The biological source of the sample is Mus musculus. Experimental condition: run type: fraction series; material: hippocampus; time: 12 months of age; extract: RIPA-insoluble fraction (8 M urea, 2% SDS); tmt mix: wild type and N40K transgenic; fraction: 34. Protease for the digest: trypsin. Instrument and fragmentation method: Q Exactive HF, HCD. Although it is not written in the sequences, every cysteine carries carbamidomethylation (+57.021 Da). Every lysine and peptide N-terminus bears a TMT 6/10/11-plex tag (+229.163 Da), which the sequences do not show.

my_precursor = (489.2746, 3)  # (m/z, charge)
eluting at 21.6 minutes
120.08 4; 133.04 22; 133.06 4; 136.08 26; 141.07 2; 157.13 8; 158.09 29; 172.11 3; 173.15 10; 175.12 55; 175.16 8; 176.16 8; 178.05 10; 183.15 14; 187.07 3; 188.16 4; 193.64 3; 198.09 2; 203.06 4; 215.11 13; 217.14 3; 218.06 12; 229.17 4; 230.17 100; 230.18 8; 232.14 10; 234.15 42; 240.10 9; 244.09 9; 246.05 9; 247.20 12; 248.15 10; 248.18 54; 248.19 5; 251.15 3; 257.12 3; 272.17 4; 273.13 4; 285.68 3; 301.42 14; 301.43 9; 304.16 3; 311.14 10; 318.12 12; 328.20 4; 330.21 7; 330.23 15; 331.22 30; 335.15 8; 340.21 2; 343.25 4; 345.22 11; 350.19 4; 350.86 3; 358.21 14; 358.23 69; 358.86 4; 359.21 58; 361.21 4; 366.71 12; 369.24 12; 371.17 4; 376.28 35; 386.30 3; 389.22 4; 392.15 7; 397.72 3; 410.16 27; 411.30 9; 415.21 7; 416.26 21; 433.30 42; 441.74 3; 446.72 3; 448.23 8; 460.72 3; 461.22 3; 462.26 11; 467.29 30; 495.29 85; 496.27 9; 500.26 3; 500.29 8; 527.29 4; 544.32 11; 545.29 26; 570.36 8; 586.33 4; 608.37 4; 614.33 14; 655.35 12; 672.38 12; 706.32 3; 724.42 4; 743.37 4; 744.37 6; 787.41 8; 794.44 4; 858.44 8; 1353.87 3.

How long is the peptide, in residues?
11 residues.

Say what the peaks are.
175.12 -> y1 | 232.14 -> y2 | 345.22 -> y3 | 416.26 -> y4 | 544.32 -> y5 | 672.38 -> y6 | 787.41 -> y7 | 858.44 -> y8 | 358.23 -> b1 | 495.29 -> b2 | 248.15 -> b2(2+) | 608.37 -> b3 | 340.21 -> b4(2+) | 794.44 -> b5 | 397.72 -> b5(2+) | 158.09 -> y1-17 | 215.11 -> y2-17 | 328.20 -> y3-17 | 527.29 -> y5-17 | 655.35 -> y6-17 | 330.23 -> a1 | 467.29 -> a2 | 230.17 -> whole tag

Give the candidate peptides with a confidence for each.
1) QHLAN[Deamidated]QQALGR (confidence 0.99)

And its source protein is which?
Laminin subunit beta-2 (Lamb2, Q61292), residues 1383 to 1393.

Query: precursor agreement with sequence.
The mass error is +1.3 ppm, as the calculated m/z is 489.2739.